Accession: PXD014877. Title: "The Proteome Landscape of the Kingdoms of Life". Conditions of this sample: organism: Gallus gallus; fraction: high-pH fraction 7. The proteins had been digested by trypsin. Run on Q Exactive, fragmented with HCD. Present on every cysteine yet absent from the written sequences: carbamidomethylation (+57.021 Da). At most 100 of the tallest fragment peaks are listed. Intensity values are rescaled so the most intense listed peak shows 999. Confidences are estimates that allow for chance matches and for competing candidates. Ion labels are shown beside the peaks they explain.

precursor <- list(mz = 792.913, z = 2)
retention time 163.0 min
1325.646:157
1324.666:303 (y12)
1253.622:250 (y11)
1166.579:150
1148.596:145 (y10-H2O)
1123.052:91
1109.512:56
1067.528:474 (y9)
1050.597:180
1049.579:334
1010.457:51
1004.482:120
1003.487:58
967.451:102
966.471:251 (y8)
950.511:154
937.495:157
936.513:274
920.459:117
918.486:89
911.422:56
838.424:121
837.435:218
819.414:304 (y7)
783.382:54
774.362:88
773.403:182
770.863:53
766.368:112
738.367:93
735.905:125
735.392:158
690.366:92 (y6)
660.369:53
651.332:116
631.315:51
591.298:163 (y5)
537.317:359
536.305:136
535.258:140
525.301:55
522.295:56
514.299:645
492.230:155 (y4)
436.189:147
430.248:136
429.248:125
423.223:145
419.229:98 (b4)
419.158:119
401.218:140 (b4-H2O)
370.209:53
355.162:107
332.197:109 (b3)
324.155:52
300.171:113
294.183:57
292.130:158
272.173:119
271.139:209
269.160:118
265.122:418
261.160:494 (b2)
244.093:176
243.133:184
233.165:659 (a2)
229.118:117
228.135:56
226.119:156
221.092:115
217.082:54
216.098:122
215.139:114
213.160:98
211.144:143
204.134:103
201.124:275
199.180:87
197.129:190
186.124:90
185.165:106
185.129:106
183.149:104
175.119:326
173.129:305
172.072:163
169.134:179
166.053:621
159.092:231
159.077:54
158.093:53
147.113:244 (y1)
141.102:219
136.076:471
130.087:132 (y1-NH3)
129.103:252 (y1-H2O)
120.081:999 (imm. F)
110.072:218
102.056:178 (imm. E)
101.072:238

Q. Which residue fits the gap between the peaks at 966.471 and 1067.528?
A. Gap: 101.057 | Match: threonine (T) | Residue mass: 101.048

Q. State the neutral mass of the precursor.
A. Mass (neutral) 1583.811 Da, computed as (m/z − 1.00728) × 2.

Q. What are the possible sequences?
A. LFASVTFEVVEESK
Estimated confidence: very high, 99%
Close rivals: none

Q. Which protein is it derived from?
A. Exportin-5 (XPO5, F1NBL6, Gallus gallus), residues 572 to 585.

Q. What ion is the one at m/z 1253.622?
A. It is y11 at m/z 1253.622: the last 11 residues (SVTFEVVEESK), charge 1+.

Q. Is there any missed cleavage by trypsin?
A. Missed cleavages: none.